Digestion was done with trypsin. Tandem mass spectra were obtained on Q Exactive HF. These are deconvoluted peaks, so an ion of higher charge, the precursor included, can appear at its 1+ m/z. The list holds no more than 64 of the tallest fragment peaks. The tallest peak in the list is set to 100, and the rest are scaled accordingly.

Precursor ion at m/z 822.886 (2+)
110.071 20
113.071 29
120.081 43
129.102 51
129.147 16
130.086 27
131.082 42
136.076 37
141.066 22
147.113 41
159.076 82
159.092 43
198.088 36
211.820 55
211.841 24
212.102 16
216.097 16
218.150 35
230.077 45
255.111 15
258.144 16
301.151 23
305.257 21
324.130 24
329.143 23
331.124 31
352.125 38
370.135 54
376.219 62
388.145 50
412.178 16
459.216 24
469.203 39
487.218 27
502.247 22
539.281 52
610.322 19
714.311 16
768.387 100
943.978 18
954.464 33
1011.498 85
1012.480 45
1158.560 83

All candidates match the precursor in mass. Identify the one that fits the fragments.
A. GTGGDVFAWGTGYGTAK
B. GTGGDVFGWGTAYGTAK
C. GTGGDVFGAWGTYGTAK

B, GTGGDVFGWGTAYGTAK.

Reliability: 0.99
Peaks accounted for:
mz,ion
147.113,y1
218.150,y2
376.219,y4
539.281,y5
610.322,y6
768.387,y8
954.464,y9
1011.498,y10
1158.560,y11
159.076,b2
216.097,b3
388.145,b5
487.218,b6
129.102,y1-H2O
130.086,y1-NH3
141.066,b2-H2O
198.088,b3-H2O
255.111,b4-H2O
370.135,b5-H2O
469.203,b6-H2O
131.082,a2
230.077,int(GGD)
329.143,int(GGDV)
331.124,int(TGGD)
120.081,imm F
136.076,imm Y
159.092,imm W